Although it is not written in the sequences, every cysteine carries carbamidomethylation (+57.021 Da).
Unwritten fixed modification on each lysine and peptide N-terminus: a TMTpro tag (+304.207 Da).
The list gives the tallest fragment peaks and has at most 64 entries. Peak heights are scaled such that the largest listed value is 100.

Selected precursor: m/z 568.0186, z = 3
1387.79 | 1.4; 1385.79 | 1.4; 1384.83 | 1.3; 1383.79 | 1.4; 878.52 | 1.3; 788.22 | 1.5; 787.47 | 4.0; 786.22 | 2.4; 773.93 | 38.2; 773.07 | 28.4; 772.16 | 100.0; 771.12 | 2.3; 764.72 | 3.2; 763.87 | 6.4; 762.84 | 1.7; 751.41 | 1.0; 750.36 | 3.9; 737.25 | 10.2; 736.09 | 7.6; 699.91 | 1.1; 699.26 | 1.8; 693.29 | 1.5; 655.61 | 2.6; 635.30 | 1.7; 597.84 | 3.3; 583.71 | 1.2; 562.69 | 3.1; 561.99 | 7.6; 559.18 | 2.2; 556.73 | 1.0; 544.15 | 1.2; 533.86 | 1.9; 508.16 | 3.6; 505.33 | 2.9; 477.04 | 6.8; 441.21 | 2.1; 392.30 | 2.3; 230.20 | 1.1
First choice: SKGAGGQGK [good]
Calculated monoisotopic mass: 1701.0355 Da | Share of listed intensity explained: 14% | Cleavages seen: 6 of 8 | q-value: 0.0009 | Protein: Filamin-A (FLNA, P21333) | Residues: 995-1003 | Residues the ladder does not order: G6-Q7, G8-K9
Peak identities:
m/z 561.99: prec-H2O(3+)
m/z 477.04: b4(2+)
m/z 750.36: y5
m/z 508.16: y2
m/z 597.84: b7(2+)
m/z 505.33: b5(2+)
m/z 392.30: b1
m/z 441.21: b3(2+)
m/z 693.29: y4
m/z 878.52: y7
m/z 751.41: y5 iso1

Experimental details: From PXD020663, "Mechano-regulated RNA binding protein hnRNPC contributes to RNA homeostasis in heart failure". The biological source of the sample is Homo sapiens. The study asks how extracellular matrix remodelling in heart failure changes the RNA-binding protein hnRNPC, its localisation to the sarcomeric Z-disk, and alternative splicing. The proteomics part uses hnRNPC immunoprecipitation and TMT-labelled quantitative proteomics. For digestion, trypsin was used. Fragment spectra were generated by CID and measured on Orbitrap Fusion Lumos. Fragment m/z values are accurate only to about 0.5.